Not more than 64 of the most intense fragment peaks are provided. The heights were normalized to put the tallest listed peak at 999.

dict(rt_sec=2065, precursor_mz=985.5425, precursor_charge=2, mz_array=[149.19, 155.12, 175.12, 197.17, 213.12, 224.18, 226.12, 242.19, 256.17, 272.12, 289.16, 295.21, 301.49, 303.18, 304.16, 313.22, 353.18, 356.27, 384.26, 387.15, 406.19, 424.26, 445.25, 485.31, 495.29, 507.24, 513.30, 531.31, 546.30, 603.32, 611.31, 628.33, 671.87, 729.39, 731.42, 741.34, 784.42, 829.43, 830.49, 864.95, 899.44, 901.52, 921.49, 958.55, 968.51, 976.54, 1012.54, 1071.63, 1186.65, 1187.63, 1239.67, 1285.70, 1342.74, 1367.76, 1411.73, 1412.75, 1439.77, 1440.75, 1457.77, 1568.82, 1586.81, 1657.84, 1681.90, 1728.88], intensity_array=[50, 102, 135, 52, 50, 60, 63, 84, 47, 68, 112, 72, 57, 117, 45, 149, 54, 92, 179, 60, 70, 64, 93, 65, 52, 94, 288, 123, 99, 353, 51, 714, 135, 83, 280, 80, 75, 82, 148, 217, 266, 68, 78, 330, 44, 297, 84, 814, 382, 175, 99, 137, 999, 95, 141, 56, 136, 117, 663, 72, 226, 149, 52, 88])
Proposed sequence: KLAAEN[Deamidated]GVDLGAVKGTGVGGR [0.99]
Molecular formula: C83H144N26O29
Calculated monoisotopic mass: 1969.0593 Da
Error: +5.7 ppm
Matched intensity: 85%
Backbone bonds with an ion: 17 of 20
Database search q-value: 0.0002
Order taken from the database: G7-V8, G17-V18
Interpreted peaks: 1342.74 (y15+) | 1071.63 (y12+) | 628.33 (b6+) | 1457.77 (y16+) | 1186.65 (y13+) | 603.32 (y7+) | 958.55 (y11+) | 976.54 (precursor-H2O++) | 513.30 (b5+) | 731.42 (y8+) | 899.44 (b9+) | 1586.81 (y17+) | 864.95 (y19++) | 384.26 (b4+) | 1657.84 (y18+) | 313.22 (b3+) | 830.49 (y9+) | 1439.77 (y16-H2O+) | 175.12 (y1+) | 671.87 (y15++) | 1440.75 (y16-NH3+) | 289.16 (y3+) | 546.30 (y6+) | 1239.67 (b13+) | 1367.76 (b14+) | 445.25 (y5+) | 356.27 (a4+) | 1728.88 (y19+) | 242.19 (b2+) | 1012.54 (b10+) | 729.39 (y16++) | 829.43 (y18++) | 921.49 (y20++) | 784.42 (b8+) | 1568.82 (y17-H2O+) | 295.21 (b3-H2O+) | 272.12 (internal AAE) | 901.52 (y10+) | 485.31 (a5+) | 224.18 (b2-H2O+) | 387.15 (internal AAEN[Deamidated]) | 1681.90 (b18+) | 495.29 (b5-H2O+) | 611.31 (b6-NH3+) | 256.17 (internal LAA)

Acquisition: This one is from Streptomyces peucetius subsp. caesius. Digestion enzyme: trypsin. The mass spectrometer used was Q Exactive HF, with HCD as the fragmentation method.